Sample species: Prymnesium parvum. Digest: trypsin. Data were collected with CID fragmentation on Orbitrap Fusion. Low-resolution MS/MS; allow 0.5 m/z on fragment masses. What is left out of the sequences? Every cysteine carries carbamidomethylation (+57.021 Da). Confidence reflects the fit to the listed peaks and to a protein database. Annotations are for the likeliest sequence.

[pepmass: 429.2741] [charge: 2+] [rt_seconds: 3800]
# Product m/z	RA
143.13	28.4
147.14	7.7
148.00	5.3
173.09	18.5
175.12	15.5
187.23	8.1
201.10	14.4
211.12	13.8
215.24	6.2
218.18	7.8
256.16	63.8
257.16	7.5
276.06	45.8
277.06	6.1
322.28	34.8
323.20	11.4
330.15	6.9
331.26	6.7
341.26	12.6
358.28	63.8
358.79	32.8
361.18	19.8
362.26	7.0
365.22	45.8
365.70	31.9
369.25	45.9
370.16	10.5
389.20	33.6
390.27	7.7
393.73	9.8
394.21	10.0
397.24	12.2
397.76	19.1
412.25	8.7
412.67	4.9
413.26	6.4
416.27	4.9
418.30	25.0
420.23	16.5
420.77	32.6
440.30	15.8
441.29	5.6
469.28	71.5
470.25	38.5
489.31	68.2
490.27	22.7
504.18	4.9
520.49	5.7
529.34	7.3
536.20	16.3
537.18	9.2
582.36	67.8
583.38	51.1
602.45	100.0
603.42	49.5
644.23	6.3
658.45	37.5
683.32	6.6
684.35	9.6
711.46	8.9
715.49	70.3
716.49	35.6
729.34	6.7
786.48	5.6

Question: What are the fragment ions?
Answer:
602.45,y6
715.49,y7
489.31,y5
358.28,y7²⁺
256.16,b3
603.42,y6 13C
369.25,b4
716.49,y7 13C
143.13,b2
418.30,y4
490.27,y5 13C
420.23,parent-H2O²⁺
440.30,b5
201.10,y2-NH3
341.26,a4
370.16,b4 13C
393.73,y8²⁺
711.46,b8
218.18,y2
147.14,y1
331.26,y3
786.48,y8
441.29,b5 13C

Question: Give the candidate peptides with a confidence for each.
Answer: AAILASLAK - firm, 99%

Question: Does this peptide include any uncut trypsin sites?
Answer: There are none.